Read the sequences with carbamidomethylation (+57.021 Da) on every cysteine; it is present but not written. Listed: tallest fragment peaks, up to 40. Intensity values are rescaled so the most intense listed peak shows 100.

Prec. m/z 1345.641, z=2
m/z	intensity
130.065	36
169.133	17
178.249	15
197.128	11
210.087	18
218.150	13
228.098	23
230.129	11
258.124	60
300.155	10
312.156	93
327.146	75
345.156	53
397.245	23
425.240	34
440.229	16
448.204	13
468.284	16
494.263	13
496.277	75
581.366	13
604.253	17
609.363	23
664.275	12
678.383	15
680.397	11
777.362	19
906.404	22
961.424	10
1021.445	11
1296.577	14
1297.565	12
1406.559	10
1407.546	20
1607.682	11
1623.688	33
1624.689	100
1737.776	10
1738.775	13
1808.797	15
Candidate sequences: {"AWSIPVDIALPCAFQN(deam)ELSEDDAK": "98%"}
Modified residues: deamidation on N16
Elemental formula: C119H180N28O41S
Calculated monoisotopic mass: 2689.2581 Da
Intensity explained: 73%
Bond coverage: 11 of 23
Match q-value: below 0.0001
Observed mass: 2689.267 Da
Identified fragments: [(1624.689, "y14"), (312.156, "internal PVD"), (327.146, "b3-H2O"), (496.277, "internal PVDIA"), (258.124, "b2"), (345.156, "b3"), (425.240, "internal IPVD"), (397.245, "internal SIPV"), (609.363, "internal PVDIAL"), (906.404, "y8"), (777.362, "y7"), (169.133, "internal PV-CO"), (604.253, "internal PCAFQ"), (440.229, "b4-H2O"), (1808.797, "y16"), (1738.775, "y15 isotope"), (448.204, "y4"), (218.150, "y2"), (664.275, "y6"), (1021.445, "y9"), (230.129, "a2"), (197.128, "internal PV"), (1737.776, "y15"), (300.155, "internal DIA")]

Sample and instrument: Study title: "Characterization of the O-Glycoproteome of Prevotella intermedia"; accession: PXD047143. The sample is from Prevotella intermedia ATCC 25611 = DSM 20706. Experimental condition: strain: ATCC 25611. The proteins were cleaved with trypsin. The spectra were recorded on Orbitrap Fusion Lumos.